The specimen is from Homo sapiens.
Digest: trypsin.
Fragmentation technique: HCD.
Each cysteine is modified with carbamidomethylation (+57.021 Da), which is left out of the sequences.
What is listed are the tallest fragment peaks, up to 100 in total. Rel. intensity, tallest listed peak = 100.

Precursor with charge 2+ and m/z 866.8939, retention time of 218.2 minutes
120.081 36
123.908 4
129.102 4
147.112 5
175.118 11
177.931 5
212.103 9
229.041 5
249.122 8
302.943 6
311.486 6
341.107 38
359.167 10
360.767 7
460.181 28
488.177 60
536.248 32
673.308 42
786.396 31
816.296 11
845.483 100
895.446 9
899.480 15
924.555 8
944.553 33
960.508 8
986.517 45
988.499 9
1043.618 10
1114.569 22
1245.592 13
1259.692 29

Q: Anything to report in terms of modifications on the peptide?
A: Yes. To report: cyclisation to pyroglutamate on the N-terminus.

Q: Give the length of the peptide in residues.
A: Number of residues: 14.

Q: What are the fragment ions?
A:
175.118 y1+
536.248 y4+
673.308 y5+
786.396 y6+
899.480 y7+
986.517 y8+
1114.569 y9+
1245.592 y10+
341.107 b3+
488.177 b4+
816.296 b7-H2O+
460.181 a4+
120.081 imm F

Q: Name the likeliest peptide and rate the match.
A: (pyro)-QNDFMQSILHTMER (99%)

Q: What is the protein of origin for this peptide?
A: Probable helicase senataxin (SETX, Q7Z333), residues 263 to 276.

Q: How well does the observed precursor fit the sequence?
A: That is an error of +1.4 ppm, since the calculated m/z is 866.8927.

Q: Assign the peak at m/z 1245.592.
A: The signal at m/z 1245.592 corresponds to y10+, namely the last 10 residues (MQSILHTMER), charge 1+.

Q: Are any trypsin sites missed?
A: None present.